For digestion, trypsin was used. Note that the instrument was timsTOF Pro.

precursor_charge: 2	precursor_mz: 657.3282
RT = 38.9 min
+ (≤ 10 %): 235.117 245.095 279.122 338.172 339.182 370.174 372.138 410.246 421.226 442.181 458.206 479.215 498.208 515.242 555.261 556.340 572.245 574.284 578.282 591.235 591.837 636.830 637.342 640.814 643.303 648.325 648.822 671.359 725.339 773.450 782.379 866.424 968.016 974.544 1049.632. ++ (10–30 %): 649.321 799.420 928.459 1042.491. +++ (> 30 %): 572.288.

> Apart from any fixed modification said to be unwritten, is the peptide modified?
Modifications to report: none.

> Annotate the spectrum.
235.117 (int(PH)) | 458.206 (y3-NH3) | 498.208 (b5-NH3) | 515.242 (b5) | 555.261 (y4-NH3) | 572.288 (y4) | 643.303 (b6) | 648.325 (precursor-H2O 2+) | 648.822 (precursor-NH3 2+) | 649.321 (precursor-NH3 2+ isotope) | 671.359 (y5) | 725.339 (b7-NH3) | 782.379 (y6-NH3) | 799.420 (y6) | 928.459 (y7) | 1042.491 (y8)

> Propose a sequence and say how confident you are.
#1 TGLNEQVPHYR: very strong, 99%

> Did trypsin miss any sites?
No site was missed.

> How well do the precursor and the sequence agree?
m/z calculated: 657.3335. Resulting error: -8.0 ppm.

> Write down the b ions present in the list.
b5 and b6.